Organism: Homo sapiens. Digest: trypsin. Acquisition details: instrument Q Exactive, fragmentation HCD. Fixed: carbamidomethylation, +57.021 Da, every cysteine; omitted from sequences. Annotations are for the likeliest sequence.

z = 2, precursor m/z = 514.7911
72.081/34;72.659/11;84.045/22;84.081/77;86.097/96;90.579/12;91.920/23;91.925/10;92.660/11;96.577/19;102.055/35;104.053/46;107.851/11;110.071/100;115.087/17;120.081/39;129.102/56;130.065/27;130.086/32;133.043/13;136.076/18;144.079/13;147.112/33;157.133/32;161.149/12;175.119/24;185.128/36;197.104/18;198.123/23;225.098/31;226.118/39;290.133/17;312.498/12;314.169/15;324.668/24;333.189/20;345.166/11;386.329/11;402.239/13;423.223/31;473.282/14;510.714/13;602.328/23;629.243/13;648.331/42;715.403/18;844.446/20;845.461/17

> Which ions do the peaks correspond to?
imm L/I 86.097
b2 185.128
imm E 102.055
imm V 72.081
a2 157.133
y1 175.119
y5 602.328
imm E-18 84.045
y7 844.446
y6 715.403
b3 314.169
y4 473.282
y3 402.239

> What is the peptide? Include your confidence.
LAELEAQVR
How sure: 99%
Next best: nothing close

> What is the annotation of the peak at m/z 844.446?
For m/z 844.446, the assignment is y7: the last 7 residues (ELEAQVR), charge 1+.

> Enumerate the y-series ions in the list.
y1, y3, y4, y5, y6 and y7.

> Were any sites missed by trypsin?
The peptide contains none.

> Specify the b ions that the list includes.
b2 and b3.